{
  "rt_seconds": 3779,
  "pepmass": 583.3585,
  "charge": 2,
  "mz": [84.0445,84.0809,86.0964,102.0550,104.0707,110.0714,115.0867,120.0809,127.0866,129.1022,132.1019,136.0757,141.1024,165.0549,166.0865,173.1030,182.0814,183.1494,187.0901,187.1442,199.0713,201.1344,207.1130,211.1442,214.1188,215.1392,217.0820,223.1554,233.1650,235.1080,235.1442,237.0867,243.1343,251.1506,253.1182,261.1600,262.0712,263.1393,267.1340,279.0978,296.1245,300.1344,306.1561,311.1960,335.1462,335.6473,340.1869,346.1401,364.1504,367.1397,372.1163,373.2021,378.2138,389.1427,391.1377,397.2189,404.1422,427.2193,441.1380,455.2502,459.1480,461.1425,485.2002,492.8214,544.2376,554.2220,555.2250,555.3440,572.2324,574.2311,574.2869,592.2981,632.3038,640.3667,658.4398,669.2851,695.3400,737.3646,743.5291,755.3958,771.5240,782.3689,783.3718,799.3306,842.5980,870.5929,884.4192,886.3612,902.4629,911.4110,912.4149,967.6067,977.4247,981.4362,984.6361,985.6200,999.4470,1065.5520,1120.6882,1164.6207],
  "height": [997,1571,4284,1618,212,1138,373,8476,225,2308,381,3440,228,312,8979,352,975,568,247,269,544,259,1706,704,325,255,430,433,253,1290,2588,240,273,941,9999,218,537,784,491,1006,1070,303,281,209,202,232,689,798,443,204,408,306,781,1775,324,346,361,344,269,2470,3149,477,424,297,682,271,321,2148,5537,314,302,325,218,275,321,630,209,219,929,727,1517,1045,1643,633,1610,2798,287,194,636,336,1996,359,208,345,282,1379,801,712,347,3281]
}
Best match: KIRLFLVNY [95%]
Share of listed intensity explained: 26% | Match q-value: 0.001 | Source protein: Glycolipid transfer protein (GLTP, Q9NZD2) | Residues: 179-187 | Residues the ladder does not order: K1-F5
Assignments: 84.0809 -> immonium K-NH3; 86.0964 -> immonium L/I; 120.0809 -> immonium F; 136.0757 -> immonium Y; 182.0814 -> y(1); 279.0978 -> y(2)-NH3; 296.1245 -> y(2); 492.8214 -> b(8)++; 658.4398 -> b(5); 743.5291 -> a(6); 771.5240 -> b(6); 842.5980 -> a(7); 870.5929 -> b(7); 967.6067 -> b(8)-NH3; 984.6361 -> b(8)

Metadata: The study's record names Homo sapiens and Human immunodeficiency virus 1. Experimental condition: strain: CD4.221-C*12:02; material: B lymphoblastoid cells; treatment: HIV-1 NL4-3 PolV472A infection; genotype: virus Pol V472A mutant; time: 3 days post infection; extract: HLA class I peptides (W6/32 immunoprecipitation); fraction: even fraction pool. The spectra come from peptides that were not subjected to protease digestion. Instrument: Q Exactive HF.